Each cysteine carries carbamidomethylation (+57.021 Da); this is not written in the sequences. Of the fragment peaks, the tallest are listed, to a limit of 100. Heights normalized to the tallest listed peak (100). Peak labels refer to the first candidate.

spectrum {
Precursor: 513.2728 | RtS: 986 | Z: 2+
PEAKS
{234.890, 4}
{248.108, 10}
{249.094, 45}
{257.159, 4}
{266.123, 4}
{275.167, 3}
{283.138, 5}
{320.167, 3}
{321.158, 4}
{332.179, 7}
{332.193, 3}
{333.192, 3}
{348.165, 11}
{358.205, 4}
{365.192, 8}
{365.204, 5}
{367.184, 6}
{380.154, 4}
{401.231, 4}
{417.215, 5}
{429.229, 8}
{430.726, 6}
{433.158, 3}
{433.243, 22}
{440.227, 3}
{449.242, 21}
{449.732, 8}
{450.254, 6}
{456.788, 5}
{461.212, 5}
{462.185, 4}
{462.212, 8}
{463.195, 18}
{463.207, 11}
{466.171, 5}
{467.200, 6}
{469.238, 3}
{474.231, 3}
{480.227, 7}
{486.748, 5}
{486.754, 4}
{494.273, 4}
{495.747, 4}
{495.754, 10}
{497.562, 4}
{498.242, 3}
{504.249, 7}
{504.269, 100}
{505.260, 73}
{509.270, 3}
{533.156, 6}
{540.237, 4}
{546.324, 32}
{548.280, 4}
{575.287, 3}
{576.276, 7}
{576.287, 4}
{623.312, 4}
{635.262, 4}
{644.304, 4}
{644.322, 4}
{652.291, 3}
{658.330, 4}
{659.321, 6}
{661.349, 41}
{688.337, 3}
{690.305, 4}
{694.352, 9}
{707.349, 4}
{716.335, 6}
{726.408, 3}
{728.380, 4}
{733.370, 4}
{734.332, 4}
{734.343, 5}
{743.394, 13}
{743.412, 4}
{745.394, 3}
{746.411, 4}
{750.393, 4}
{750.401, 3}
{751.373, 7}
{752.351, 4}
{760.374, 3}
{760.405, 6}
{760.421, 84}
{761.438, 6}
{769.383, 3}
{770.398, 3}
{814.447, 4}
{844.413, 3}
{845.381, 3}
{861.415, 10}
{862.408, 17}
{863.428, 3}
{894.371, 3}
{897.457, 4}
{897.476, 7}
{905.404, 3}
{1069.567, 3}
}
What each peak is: 504.269: p-H2O++ | 760.421: y7 | 249.094: b2-NH3 | 661.349: y6 | 546.324: y5 | 433.243: y4 | 449.242: y8++ | 463.195: b4-NH3 | 862.408: b8-NH3 | 743.394: y7-NH3 | 348.165: b3-NH3 | 861.415: b8-H2O | 694.352: b6 | 365.192: b3 | 462.212: b4-H2O | 576.276: b5-NH3 | 751.373: b7 | 480.227: b4 | 897.476: y8 | 367.184: b7-H2O++ | 734.343: b7-NH3 | 733.370: b7-H2O | 644.322: y6-NH3 | 257.159: y2-H2O | 266.123: b2 | 332.193: y3 | 440.227: b8++ | 575.287: b5-H2O | 275.167: y2
Putative peptide: QHVDLTGQK
Match confidence: high, 99%
Formula: C43H72N14O15
Theoretical neutral mass: 1024.5302 Da
Mass error: +0.9 ppm
Matched intensity: 57%
Bond coverage: 8 of 8
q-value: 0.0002
Protein match: Transcription regulator TrmB N-terminal domain-containing protein (NEF87_001274, A0ABY6HQY6)
Taxon: Candidatus Lokiarchaeum
Order taken from the database: none

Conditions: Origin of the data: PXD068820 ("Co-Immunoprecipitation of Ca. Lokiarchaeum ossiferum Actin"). Sample: Candidatus Lokiarchaeum ossiferum. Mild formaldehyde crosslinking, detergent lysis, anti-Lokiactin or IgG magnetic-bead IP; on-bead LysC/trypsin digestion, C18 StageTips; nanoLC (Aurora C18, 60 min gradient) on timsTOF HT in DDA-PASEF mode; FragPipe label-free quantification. Recorded for this sample: material: formaldehyde-crosslinked cell lysate; treatment: anti-Lokiactin antibody pull-down; extract: immunoprecipitation, on-bead digest. Enzymatic digestion was performed using trypsin. Measurements were performed with timsTOF HT as the instrument.